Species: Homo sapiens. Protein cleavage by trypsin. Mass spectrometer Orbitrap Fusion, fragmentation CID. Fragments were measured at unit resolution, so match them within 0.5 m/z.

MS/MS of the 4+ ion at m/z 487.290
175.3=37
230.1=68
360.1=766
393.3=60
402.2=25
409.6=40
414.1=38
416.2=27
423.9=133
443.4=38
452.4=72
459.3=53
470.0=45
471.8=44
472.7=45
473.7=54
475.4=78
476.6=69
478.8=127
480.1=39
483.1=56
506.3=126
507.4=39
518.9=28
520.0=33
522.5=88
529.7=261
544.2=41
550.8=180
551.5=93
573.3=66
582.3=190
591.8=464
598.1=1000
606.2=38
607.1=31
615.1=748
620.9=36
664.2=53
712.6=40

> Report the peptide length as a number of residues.
12 amino acid residues.

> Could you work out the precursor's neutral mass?
It is 1945.131 Da, since (m/z − 1.00728) × 4 gives that value.

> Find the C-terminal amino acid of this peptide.
Arginine (R).

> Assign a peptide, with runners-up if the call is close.
[TMT6plex]-YIPSRGPLDK[TMT6plex]WR
Certainty: 99%
Competing matches: nothing close

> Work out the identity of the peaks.
175.3	y1
360.1	y3^2
393.3	b1
423.9	b5^2
452.4	b6^2
506.3	b2
507.4	b2 M+1
522.5	y6^2
529.7	b10^3
550.8	y7^2
591.8	b11^3
615.1	b9^2

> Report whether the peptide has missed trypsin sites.
2 left uncut: after R5 and K10.

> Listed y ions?
y1, y3, y6 and y7.

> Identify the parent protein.
Large ribosomal subunit protein uL16 (RPL10, P27635), residues 199 to 210.

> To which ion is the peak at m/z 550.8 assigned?
The peak at m/z 550.8 is assigned to y7^2, which represents the last 7 residues (GPLDKWR), charge 2+.